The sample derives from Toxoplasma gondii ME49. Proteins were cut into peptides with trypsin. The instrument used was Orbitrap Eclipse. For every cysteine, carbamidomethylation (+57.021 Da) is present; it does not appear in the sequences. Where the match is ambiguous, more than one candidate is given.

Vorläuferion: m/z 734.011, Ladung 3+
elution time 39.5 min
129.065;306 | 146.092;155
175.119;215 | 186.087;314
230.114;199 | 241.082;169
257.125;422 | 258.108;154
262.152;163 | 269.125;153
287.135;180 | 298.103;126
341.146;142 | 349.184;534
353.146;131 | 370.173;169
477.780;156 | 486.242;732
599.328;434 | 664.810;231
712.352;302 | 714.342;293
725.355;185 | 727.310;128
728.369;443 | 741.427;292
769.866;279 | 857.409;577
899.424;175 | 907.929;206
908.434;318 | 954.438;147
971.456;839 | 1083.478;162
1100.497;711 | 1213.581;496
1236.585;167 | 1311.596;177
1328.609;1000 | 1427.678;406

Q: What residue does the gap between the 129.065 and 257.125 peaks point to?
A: The difference is 128.060, which corresponds to glutamine (Q), residue mass 128.059.

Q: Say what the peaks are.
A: 175.12: y1 +R; 262.15: y2 +S; 349.18: y3 +S; 486.24: y4 +H; 599.33: y5 +L; 728.37: y6 +E; 857.41: y7 +E; 971.46: y8 +N; 1100.50: y9 +E; 1213.58: y10 +L; 1328.61: y11 +D; 664.81: y11^2; 1427.68: y12 +V; 714.34: y12^2; 907.93: y16^2; 129.07: b2 +AG; 257.13: b3 +Q; 769.87: y13-NH3^2; 899.42: y16-NH3^2; 186.09: int. GQ; 230.11: int. TQ; 258.11: int. QE; 269.13: int. GTQ-H2O; 287.14: int. GTQ; 908.43: y16^2 13C

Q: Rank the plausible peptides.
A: AGQETGTQVDLENEELHSSR
Posterior probability: 0.99

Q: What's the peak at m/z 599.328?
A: m/z 599.328 = y5; the last 5 residues (LHSSR), charge 1+.

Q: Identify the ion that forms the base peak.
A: At m/z 1328.609: y11, corresponding to the last 11 residues (DLENEELHSSR), charge 1+.

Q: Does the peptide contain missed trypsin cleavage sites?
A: No.

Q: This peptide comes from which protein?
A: Uncharacterized protein (TGME49_214600, S8G4F0), residues 3505 to 3524.